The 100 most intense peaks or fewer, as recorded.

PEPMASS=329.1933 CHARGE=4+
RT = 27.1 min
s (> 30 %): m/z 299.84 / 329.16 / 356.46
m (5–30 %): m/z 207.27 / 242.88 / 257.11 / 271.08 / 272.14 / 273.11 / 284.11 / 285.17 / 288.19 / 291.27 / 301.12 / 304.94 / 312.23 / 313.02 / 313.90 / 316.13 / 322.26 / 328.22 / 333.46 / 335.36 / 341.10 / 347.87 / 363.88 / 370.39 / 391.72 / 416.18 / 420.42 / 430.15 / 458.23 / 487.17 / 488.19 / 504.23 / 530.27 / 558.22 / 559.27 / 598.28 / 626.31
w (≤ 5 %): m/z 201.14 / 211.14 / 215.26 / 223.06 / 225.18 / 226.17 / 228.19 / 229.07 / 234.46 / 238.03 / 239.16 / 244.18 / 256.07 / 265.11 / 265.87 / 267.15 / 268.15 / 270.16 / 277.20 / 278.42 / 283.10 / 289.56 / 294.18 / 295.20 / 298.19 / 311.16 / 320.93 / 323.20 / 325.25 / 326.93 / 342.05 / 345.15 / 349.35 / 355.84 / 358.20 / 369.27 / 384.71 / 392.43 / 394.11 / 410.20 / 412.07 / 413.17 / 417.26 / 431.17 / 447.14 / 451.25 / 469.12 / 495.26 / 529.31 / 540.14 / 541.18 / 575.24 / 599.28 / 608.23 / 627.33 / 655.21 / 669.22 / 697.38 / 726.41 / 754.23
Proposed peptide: MRKPIIAGNWK (almost certain)
Formula: C60H100N18O13S | Protein's organism: Bacillus subtilis | Precursor neutral mass: 1312.744 Da | Order not shown by the fragments: M1-K3, P4-I5, G8-K11
Identified fragments:
y4-NH3 487.17
b5 2+ 313.90
b3 416.18
b6 2+ 370.39
y5-NH3 558.22
b2 or y5 2+ 288.19
b5 626.31
b2-NH3 or b7 3+ 271.08
y3-NH3 430.15
y4 504.23
y4-NH3 isotope 488.19
b5 isotope 627.33
b3 isotope 417.26
y3-NH3 isotope 431.17

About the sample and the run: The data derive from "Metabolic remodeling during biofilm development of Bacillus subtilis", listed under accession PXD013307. The material is from Bacillus subtilis subsp. subtilis NCIB 3610 = ATCC 6051 = DSM 10. Recorded for this sample: strain: NCIB 3610; material: pellicle biofilm cells; time: 32 h. The sample was digested using trypsin. Fragmentation technique: HCD. Fragment m/z values are accurate only to about 0.5.